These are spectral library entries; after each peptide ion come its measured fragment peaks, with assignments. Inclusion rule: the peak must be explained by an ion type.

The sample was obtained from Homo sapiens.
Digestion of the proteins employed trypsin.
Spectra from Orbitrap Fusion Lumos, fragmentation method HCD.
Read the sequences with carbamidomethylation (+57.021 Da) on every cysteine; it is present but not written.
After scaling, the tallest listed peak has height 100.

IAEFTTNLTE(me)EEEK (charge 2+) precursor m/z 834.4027
120.081 : 22 = imm F
129.102 : 15 = y1-H2O
130.086 : 8 = y1-NH3
147.113 : 13 = y1
157.133 : 34 = a2
185.128 : 88 = b2
197.128 : 10 = int. LT-H2O
201.087 : 20 = int. AE
215.140 : 10 = int. LT
216.098 : 9 = int. TN
249.124 : 19 = int. FT
258.145 : 11 = y2-H2O
276.155 : 18 = y2
286.176 : 13 = a3
314.172 : 56 = b3
387.190 : 11 = y3-H2O
534.245 : 21 = y4
677.300 : 23 = y5
777.372 : 12 = b7
778.350 : 71 = y6
873.425 : 12 = b8-NH3
891.434 : 31 = y7
1005.473 : 57 = y8
1106.524 : 82 = y9
1207.571 : 100 = y10
1354.637 : 67 = y11
1483.695 : 46 = y12
1554.719 : 23 = y13
Conf.: very likely, 85%

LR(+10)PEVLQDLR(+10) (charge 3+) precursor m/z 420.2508
185.127 : 26 = y1
227.103 : 6 = int. PE
262.148 : 4 = y4-H2O^2
263.175 : 17 = b2-NH3
298.212 : 94 = y2
341.219 : 4 = int. VLQ
359.240 : 4 = b3-H2O
413.239 : 31 = y3
478.305 : 17 = a4
506.297 : 100 = b4
524.273 : 23 = y4-NH3
541.298 : 63 = y4
577.370 : 36 = a5
587.355 : 4 = b5-H2O
605.365 : 78 = b5
654.382 : 20 = y5
690.455 : 10 = a6
718.450 : 13 = b6
Conf.: near certain, 99%

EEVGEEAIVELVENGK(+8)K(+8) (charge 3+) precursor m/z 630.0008
129.102 : 7 = int. VG-CO
137.116 : 6 = y1-H2O
155.126 : 7 = y1
157.096 : 8 = int. VG
157.133 : 7 = int. AI-CO
159.076 : 8 = int. GE-CO
185.128 : 9 = int. AI
185.164 : 9 = int. IV-CO
187.071 : 29 = int. GE
201.087 : 9 = int. EA
201.123 : 12 = int. EV-CO
213.159 : 6 = int. IV
229.118 : 8 = int. EV
231.097 : 36 = a2
241.082 : 29 = b2-H2O
259.092 : 39 = b2
286.140 : 12 = int. EVG
314.171 : 8 = int. EAI
316.113 : 22 = int. GEE
330.131 : 8 = int. EEA
340.150 : 16 = b3-H2O
342.203 : 8 = int. IVE
348.257 : 9 = y3
387.152 : 36 = int. GEEA
397.171 : 6 = b4-H2O
415.179 : 6 = b4
462.301 : 13 = y4
516.307 : 7 = y9^2
572.851 : 8 = y10^2
573.338 : 7 = y5-H2O
591.343 : 22 = y5
608.366 : 13 = y11^2
663.886 : 5 = y12-H2O^2
664.380 : 5 = y12-NH3^2
672.889 : 15 = y12^2
690.412 : 35 = y6
726.296 : 5 = b7-H2O
737.407 : 9 = y13^2
744.309 : 7 = b7
756.913 : 7 = y14-H2O^2
757.406 : 10 = y14-NH3^2
765.922 : 49 = y14^2
766.422 : 55 = y14^2 M+1
803.495 : 37 = y7
815.454 : 18 = y15^2
915.515 : 9 = y8-NH3
932.540 : 70 = y8
1014.591 : 7 = y9-NH3
1031.608 : 100 = y9
1144.691 : 27 = y10
1215.728 : 15 = y11
Conf.: near certain, 99%